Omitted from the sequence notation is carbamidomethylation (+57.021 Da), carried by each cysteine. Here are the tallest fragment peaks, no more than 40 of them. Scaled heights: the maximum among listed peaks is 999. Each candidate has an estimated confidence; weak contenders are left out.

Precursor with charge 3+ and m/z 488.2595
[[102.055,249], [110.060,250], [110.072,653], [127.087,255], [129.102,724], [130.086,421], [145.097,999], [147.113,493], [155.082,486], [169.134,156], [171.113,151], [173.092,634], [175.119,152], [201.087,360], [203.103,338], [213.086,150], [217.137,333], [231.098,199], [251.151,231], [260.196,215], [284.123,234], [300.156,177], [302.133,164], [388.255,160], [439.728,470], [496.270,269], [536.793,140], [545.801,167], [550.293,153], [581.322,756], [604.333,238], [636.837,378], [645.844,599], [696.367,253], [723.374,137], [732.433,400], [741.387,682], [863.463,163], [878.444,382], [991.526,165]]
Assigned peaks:
147.113 y1
260.196 y2
388.255 y3
604.333 y5
741.387 y6
878.444 y7
439.728 y7(2+)
991.526 y8
496.270 y8(2+)
545.801 y9(2+)
581.322 y10(2+)
645.844 y11(2+)
696.367 y12(2+)
173.092 b2
302.133 b3
129.102 y1-18
130.086 y1-17
723.374 y6-18
536.793 y9-18(2+)
636.837 y11-18(2+)
155.082 b2-18
284.123 b3-18
145.097 a2
171.113 internal AV
201.087 internal EA
203.103 internal TE-28
213.086 internal TE-18
231.098 internal TE
251.151 internal LH
300.156 internal EAV
102.055 E immonium
110.072 H immonium
Candidate: ATEAVLHHTDQLK (99%)
Modified residues: none
Chemical formula: C63H103N19O21
Calculated mass: 1461.7576 Da
Precursor error: -0.6 ppm
Intensity explained: 86%
Bond coverage: 11 of 12
From protein: MICOS complex subunit MIC60 (NEMVEDRAFT_v1g50774, A7SYX7)
Protein positions: 53-65
Species: Nematostella vectensis
Observed mass: 1461.757 Da
Order not shown by the fragments: T9-D10

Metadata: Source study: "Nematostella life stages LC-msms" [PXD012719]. The biological material was derived from Nematostella vectensis. The proteins had been digested by trypsin. Peptides were fragmented with HCD and the spectra were recorded on Q Exactive.